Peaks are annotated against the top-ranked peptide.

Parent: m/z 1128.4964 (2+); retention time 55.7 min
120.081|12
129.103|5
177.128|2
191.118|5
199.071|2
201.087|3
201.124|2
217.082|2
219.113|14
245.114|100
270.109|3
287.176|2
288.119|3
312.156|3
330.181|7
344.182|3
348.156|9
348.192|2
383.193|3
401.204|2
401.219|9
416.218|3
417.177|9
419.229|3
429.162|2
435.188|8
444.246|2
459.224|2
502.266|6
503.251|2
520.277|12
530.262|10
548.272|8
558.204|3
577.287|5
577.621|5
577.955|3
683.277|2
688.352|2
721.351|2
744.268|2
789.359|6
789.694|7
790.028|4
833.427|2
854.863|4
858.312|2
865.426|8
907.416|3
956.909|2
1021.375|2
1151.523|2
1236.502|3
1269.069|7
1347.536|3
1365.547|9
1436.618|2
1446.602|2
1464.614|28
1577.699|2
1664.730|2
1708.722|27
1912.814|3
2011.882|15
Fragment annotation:
y2	245.114
y3	344.182
y6	688.352
y10	1151.523
y15	1708.722
y15^2+	854.863
b2	219.113
b3	348.156
b4	435.188
b5	548.272
b17	1912.814
b17^2+	956.909
b18	2011.882
b4-H2O	417.177
b5-H2O	530.262
a2	191.118
a5	520.277
internal-ES-H2O	199.071
internal-AE	201.087
internal-SL	201.124
internal-ES	217.082
internal-AES-H2O	270.109
internal-AES	288.119
internal-AESL	401.204
internal-PSDE	429.162
internal-SKEV	444.246
internal-PSDEE	558.204
imm F	120.081
Top hit: FAESLPSDEEGENYSKEVPE
Confidence: fairly confident
PTMs: none
Molecular formula: C97H142N22O40
Precursor error: +1.3 ppm
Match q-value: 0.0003
Species: Mus musculus
Observed mass: 2254.978 Da
Order taken from the database: F1-A2, P6-E10, G11-Y14, S15-E17, P19-E20

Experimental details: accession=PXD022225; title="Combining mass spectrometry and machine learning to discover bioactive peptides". Source species: Mus musculus. Recorded for this sample: material: brain; strain: C57BL/KS; genotype: Lepr db/+; health: lean control; time: age 15 weeks. These are peptides measured without any protease digest. Ion dissociation was performed by HCD.